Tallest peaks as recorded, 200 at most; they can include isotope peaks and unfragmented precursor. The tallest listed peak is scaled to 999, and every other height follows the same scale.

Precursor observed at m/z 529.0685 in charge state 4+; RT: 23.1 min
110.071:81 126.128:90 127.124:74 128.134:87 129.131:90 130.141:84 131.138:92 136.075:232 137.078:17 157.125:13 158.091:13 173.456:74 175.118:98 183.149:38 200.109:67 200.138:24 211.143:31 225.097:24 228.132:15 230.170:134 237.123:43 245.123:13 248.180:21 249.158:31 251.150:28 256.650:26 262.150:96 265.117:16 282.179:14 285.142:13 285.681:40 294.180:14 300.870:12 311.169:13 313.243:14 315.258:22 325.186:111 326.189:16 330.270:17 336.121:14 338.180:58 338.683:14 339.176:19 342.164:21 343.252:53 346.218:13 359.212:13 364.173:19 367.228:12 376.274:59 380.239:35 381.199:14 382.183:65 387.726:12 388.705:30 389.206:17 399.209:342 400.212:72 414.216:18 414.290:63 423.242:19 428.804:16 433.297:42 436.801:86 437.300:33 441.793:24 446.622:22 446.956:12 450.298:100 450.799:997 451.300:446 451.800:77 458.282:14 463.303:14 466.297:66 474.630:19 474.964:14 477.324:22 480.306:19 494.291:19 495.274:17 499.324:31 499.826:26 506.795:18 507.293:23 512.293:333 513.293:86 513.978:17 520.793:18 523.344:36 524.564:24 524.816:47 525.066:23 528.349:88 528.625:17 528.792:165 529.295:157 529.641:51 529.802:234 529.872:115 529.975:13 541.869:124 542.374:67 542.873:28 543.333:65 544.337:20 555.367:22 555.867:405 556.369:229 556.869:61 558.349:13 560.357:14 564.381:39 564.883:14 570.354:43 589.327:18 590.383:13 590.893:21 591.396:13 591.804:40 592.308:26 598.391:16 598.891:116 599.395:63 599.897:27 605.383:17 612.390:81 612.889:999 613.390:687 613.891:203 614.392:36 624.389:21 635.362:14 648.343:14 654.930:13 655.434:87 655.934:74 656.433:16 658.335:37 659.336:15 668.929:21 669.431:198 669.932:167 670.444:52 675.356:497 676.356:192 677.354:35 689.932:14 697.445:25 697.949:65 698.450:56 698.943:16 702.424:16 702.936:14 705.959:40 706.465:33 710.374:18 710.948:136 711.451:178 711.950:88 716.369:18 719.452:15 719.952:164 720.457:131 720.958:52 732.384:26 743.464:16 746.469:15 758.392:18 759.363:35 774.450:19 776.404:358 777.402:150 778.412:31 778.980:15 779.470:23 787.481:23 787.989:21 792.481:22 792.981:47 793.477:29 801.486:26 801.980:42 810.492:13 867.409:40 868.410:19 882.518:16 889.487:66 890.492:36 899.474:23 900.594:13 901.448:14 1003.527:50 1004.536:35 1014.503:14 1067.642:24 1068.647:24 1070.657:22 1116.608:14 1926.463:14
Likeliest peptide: [TMT6plex]-IAEK[TMT6plex]PLNLTYIHSR - 99%
Modified residues: a TMT 6/10/11-plex tag on the N-terminus and a TMT 6/10/11-plex tag on K4
Precursor error: -0.6 ppm
Cleavages seen: 13 of 13
Observed mass: 2112.245 Da
Residues the ladder does not order: none
Assignments:
110.071  H immonium
126.128  reporter
127.124  reporter
128.134  reporter
129.131  reporter
130.141  reporter
131.138  reporter
136.075  Y immonium
137.078  Y immonium+i
158.091  y1-NH3
175.118  y1
183.149  internal PL-CO
200.109  y3²⁺
200.138  internal LN-CO
211.143  internal PL
225.097  internal HS
228.132  internal LN
230.170  tag ion
237.123  internal TY-CO
245.123  y2-NH3
251.150  internal IH
256.650  y4²⁺
262.150  y2
265.117  internal TY
315.258  a1
325.186  internal PLN
326.189  internal PLN+i
338.180  y5²⁺
338.683  y5²⁺+i
343.252  b1
381.199  y3-H2O
382.183  y3-NH3
388.705  y6²⁺
389.206  y6²⁺+i
399.209  y3
400.212  y3+i
414.290  b2
441.793  b4-H2O²⁺
450.799  b4²⁺
451.300  b4²⁺+i
451.800  b4²⁺+2i
499.324  b5²⁺
499.826  b5²⁺+i
512.293  y4
513.293  y4+i
524.564  precursor-H2O⁴⁺
524.816  precursor-NH3⁴⁺
525.066  precursor-NH3⁴⁺+i
543.333  b3
544.337  b3+i
555.867  b6²⁺
556.369  b6²⁺+i
556.869  b6²⁺+2i
612.889  b7²⁺
613.390  b7²⁺+i
613.891  b7²⁺+2i
614.392  b7²⁺+3i
658.335  y5-NH3
659.336  y5-NH3+i
669.431  b8²⁺
669.932  b8²⁺+i
675.356  y5
676.356  y5+i
677.354  y5+2i
697.445  internal EK[TMT6plex]PL
710.948  b9-H2O²⁺
711.451  b9-H2O²⁺+i
711.950  b9-H2O²⁺+2i
719.952  b9²⁺
720.457  b9²⁺+i
720.958  b9²⁺+2i
758.392  y6-H2O
776.404  y6
777.402  y6+i
778.412  y6+2i
792.481  b10-H2O²⁺
801.486  b10²⁺
889.487  y7
890.492  y7+i
900.594  b4
1003.527  y8
1004.536  y8+i
1116.608  y9

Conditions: This sample is of Arabidopsis thaliana origin. Recorded for this sample: material: seedling. Cleaved with trypsin. Recorded with HCD fragmentation (instrument: Q Exactive).